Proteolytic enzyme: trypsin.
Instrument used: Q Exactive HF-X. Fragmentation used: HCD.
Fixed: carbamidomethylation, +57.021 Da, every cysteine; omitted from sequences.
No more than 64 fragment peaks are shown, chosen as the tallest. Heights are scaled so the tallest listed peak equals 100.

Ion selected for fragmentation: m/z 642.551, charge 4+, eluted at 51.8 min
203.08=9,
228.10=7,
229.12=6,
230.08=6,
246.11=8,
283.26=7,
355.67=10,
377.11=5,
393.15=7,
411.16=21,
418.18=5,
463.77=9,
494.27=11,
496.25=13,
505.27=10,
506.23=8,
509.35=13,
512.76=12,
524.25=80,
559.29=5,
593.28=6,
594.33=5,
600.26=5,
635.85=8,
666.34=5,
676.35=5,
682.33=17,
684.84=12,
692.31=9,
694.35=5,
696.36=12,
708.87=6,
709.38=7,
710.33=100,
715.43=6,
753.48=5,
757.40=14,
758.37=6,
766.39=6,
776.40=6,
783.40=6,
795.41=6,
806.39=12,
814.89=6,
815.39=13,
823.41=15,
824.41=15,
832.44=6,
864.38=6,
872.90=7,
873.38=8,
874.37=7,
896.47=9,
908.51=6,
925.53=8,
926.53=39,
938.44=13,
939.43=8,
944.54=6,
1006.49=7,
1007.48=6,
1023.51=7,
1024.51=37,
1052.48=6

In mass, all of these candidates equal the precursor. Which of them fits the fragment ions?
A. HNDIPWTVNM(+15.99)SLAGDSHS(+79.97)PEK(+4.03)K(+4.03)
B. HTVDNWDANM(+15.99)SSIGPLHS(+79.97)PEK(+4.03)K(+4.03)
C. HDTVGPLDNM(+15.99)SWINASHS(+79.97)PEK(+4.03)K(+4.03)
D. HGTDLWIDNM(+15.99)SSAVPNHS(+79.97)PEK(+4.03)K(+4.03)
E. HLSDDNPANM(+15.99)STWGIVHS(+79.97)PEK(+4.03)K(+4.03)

Answer: D, HGTDLWIDNM(+15.99)SSAVPNHS(+79.97)PEK(+4.03)K(+4.03).

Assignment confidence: high
What each peak is:
228.10: internal-SSA-H2O
229.12: internal-DL
230.08: internal-DN
246.11: internal-SSA
283.26: y2
355.67: b6++
377.11: internal-DNM(+15.99)
393.15: b4-H2O
411.16: b4
463.77: y8-H3PO4++
496.25: a5
506.23: b5-H2O
509.35: y4
512.76: y8++
524.25: b5
600.26: b10++
635.85: y12-H3PO4++
676.35: y5
682.33: a6
684.84: y12++
692.31: b6-H2O
709.38: y13-H3PO4++
710.33: b6
715.43: y6-H3PO4
766.39: y14-H3PO4++
795.41: a7
823.41: b7
824.41: b7 iso1
864.38: y15-NH3++
872.90: y15++
926.53: y8-H3PO4
938.44: b8
1006.49: y8-H2O
1007.48: y8-NH3
1024.51: y8
1052.48: b9